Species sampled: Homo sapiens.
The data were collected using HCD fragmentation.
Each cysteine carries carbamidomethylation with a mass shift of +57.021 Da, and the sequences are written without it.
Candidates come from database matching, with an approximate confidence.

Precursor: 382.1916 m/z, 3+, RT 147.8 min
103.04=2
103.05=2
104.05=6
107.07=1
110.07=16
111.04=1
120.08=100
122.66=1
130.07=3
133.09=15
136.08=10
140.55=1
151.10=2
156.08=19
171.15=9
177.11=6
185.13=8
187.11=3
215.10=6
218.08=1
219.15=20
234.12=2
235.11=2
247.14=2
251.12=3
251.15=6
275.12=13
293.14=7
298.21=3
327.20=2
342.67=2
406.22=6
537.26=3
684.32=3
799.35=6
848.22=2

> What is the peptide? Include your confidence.
FVVDFMLHH - 99%

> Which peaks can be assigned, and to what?
y1: 156.08
y2: 293.14
y3: 406.22
y4: 537.26
y5: 684.32
y5^2: 342.67
y6: 799.35
b2: 247.14
y2-H2O: 275.12
a2: 219.15
int(VD-CO): 187.11
int(VD): 215.10
int(LH): 251.15
Imm-M: 104.05
Imm-H: 110.07
Imm-F: 120.08

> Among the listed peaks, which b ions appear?
b2.

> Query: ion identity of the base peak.
Peak at m/z 120.08, assigned Imm-F: the immonium ion of phenylalanine.

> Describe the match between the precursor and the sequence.
The error is -0.5 ppm, given a calculated m/z of 382.1918.